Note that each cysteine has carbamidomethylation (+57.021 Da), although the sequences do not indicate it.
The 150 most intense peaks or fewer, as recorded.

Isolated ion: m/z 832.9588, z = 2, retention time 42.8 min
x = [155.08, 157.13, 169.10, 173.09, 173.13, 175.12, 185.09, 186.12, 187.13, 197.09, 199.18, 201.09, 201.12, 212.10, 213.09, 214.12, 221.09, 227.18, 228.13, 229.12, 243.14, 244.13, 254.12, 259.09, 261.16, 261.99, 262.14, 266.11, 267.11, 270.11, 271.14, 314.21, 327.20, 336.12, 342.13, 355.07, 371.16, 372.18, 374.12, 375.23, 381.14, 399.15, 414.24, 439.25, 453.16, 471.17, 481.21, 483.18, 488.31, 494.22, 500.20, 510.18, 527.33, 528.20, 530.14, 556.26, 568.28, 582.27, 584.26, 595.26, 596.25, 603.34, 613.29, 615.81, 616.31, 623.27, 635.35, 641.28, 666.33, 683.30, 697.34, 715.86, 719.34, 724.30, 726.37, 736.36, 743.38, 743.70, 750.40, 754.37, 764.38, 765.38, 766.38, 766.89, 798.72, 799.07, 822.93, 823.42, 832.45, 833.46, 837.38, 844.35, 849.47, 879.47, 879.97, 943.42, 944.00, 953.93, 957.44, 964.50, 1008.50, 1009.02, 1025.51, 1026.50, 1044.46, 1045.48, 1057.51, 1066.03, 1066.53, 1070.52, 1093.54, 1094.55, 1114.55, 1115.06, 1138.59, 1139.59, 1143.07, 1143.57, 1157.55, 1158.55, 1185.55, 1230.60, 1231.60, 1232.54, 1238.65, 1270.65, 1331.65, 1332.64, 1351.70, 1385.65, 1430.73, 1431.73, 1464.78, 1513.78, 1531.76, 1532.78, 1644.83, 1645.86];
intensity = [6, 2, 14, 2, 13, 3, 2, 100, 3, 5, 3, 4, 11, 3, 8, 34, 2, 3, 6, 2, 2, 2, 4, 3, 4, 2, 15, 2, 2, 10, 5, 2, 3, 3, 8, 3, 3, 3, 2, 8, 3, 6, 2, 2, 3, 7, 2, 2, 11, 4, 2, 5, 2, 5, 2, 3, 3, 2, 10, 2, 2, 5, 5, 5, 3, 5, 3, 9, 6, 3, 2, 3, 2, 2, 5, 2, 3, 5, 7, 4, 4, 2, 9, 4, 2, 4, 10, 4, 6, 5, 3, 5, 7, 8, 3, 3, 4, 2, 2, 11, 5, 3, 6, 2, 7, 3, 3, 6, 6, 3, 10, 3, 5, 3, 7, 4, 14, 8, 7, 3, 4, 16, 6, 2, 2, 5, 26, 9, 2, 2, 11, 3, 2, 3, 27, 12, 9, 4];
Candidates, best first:
* TVINVINFENFLNK, probable, 90%
PTMs: none | Backbone bonds with an ion: 7 of 13
Fragment annotation: 173.13 a(2)+ | 201.12 b(2)+ | 244.13 y(2)-NH3+ | 261.16 y(2)+ | 314.21 b(3)+ | 635.35 y(5)+ | 764.38 y(6)+ | 765.38 y(6)+ isotope | 1025.51 y(8)+ | 1138.59 y(9)+ | 1139.59 y(9)+ isotope | 1351.70 y(11)+ | 1464.78 y(12)+

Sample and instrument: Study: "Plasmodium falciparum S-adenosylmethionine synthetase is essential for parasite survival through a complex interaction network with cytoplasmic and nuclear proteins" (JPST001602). Sample details: organism: Plasmodium falciparum; strain: NF54; extract: streptavidin pull-down of biotinylated proteins; method: nanoLC-MS/MS Orbitrap Exploris 480 DDA positive mode. Proteins were proteolysed with trypsin. Fragmentation used: HCD.